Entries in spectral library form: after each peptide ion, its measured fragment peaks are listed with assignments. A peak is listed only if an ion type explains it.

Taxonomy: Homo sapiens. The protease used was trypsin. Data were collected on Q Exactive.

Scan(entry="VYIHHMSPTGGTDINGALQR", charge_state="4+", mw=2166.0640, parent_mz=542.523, mz_values=[175.119,235.144,303.178,416.261,487.296,529.227,544.319,641.341,658.362,868.418,1180.555,1396.630], intensity_values=[462,364,186,715,190,258,974,663,904,643,165,999], label=["y1","a2","y2","y3","y4","internal PTGGTD","y5","y6-NH3","y6","b7","b11","b13"])
Match probability: 99%